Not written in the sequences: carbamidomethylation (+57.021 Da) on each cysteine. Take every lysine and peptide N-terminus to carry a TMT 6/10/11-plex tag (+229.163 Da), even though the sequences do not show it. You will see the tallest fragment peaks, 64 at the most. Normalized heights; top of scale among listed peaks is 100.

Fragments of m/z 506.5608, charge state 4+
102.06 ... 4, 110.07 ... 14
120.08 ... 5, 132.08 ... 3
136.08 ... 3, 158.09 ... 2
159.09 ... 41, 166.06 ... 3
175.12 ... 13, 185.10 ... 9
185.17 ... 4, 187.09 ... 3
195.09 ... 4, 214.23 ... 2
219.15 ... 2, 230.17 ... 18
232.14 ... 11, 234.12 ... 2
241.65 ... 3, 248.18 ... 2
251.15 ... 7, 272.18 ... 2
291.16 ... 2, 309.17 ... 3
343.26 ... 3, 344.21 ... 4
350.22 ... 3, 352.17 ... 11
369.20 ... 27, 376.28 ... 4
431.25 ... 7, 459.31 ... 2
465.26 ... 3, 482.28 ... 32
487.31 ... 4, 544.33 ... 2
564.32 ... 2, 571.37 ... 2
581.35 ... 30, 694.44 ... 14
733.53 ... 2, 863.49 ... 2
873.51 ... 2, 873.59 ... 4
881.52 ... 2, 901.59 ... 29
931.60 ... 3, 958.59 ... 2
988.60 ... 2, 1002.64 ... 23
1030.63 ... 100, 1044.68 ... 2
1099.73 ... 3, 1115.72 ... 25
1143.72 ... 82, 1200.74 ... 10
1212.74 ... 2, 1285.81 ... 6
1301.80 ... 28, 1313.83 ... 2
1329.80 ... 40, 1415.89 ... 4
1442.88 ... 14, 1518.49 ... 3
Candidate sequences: {"NSLKELWLVIHGR": 0.99}
Chemical formula: C88[13C]8H157N23[15N]2O22
Calculated mass: 2022.2144 Da
Precursor error: -0.2 ppm
Intensity explained: 87%
Cleavages seen: 12 of 12
Protein match: Cytochrome b5 type B (CYB5B, O43169)
Location: 36-48
Taxon: Homo sapiens
Observed mass: 2022.214 Da
Matched peaks:
102.06 ... 4 (imm(E)), 110.07 ... 14 (imm(H))
120.08 ... 5 (?), 132.08 ... 3 (?)
136.08 ... 3 (?), 158.09 ... 2 (y1-NH3)
159.09 ... 41 (imm(W)), 166.06 ... 3 (?)
175.12 ... 13 (y1), 185.10 ... 9 (y3 2+)
185.17 ... 4 (?), 187.09 ... 3 (?)
195.09 ... 4 (internal-HG), 214.23 ... 2 (?)
219.15 ... 2 (?), 230.17 ... 18 (intact tag)
232.14 ... 11 (y2), 234.12 ... 2 (?)
241.65 ... 3 (y4 2+), 248.18 ... 2 (?)
251.15 ... 7 (internal-IH), 272.18 ... 2 (?)
291.16 ... 2 (?), 309.17 ... 3 (?)
343.26 ... 3 (?), 344.21 ... 4 (b1)
350.22 ... 3 (internal-VIH), 352.17 ... 11 (y3-NH3)
369.20 ... 27 (y3), 376.28 ... 4 (?)
431.25 ... 7 (b2), 459.31 ... 2 (internal-KE-CO)
465.26 ... 3 (y4-NH3), 482.28 ... 32 (y4)
487.31 ... 4 (internal-KE), 544.33 ... 2 (b3)
564.32 ... 2 (y5-NH3), 571.37 ... 2 (?)
581.35 ... 30 (y5), 694.44 ... 14 (y6)
733.53 ... 2 (?), 863.49 ... 2 (y7-NH3)
873.51 ... 2 (?), 873.59 ... 4 (a4)
881.52 ... 2 (?), 901.59 ... 29 (b4)
931.60 ... 3 (?), 958.59 ... 2 (?)
988.60 ... 2 (?), 1002.64 ... 23 (a5)
1030.63 ... 100 (b5), 1044.68 ... 2 (?)
1099.73 ... 3 (?), 1115.72 ... 25 (a6)
1143.72 ... 82 (b6), 1200.74 ... 10 (?)
1212.74 ... 2 (?), 1285.81 ... 6 (?)
1301.80 ... 28 (a7), 1313.83 ... 2 (?)
1329.80 ... 40 (b7), 1415.89 ... 4 (?)
1442.88 ... 14 (b8), 1518.49 ... 3 (?)

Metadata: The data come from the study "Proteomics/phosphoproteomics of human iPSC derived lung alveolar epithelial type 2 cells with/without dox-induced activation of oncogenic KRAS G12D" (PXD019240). Taxon: Homo sapiens. Conditions of this sample: strain: iPSC line with NKX2-1 GFP and SFTPC tdTomato reporters; material: iPSC-derived alveolar epithelial type 2 cells; genotype: doxycycline-inducible KRAS G12D in AAVS1; extract: whole proteome; tmt mix: doxycycline vs vehicle. The digest was prepared with trypsin. The spectra were recorded on Q Exactive HF-X. Multiply charged fragments may be listed at their singly charged m/z, since the data were charge-deconvoluted.